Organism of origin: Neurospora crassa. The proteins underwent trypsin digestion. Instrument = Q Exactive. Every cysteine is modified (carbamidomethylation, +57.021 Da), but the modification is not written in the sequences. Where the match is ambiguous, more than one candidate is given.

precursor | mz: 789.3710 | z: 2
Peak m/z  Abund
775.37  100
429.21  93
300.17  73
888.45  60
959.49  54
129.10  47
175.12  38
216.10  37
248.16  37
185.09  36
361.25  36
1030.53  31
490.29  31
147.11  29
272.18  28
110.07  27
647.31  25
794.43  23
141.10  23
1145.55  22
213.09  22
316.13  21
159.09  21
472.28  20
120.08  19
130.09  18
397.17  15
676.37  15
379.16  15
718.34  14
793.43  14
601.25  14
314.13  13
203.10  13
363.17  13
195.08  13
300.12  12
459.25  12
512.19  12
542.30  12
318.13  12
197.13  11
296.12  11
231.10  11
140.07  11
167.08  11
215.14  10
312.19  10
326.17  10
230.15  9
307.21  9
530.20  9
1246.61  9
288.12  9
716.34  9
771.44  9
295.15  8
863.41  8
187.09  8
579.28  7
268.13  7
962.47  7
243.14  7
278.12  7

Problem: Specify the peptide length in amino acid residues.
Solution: Peptide length = 15 residues.

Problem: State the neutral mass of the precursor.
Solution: 1576.727 Da = 2 × (m/z − 1.00728).

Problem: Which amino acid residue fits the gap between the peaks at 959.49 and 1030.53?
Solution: Difference 71.04, in line with alanine (A) (residue mass 71.04).

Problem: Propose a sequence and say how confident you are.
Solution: ETTTDAALGAGMFHR
Probability: 99%
Other contenders: none

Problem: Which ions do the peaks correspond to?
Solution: 110.07: imm H, 120.08: imm F, 175.12: y1, 203.10: a2, 213.09: b2-H2O, 231.10: b2, 288.12: TDA internal, 295.15: y2-NH3, 300.12: TTD-H2O internal, 314.13: b3-H2O, 318.13: TTD internal, 459.25: y3, 601.25: b6-H2O, 647.31: y5, 716.34: y14-NH3 2+, 718.34: y6, 775.37: y7, 888.45: y8, 959.49: y9, 1030.53: y10, 1145.55: y11, 1246.61: y12

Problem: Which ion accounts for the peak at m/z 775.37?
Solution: The ion at m/z 775.37 is y7, corresponding to the last 7 residues (GAGMFHR), charge 1+.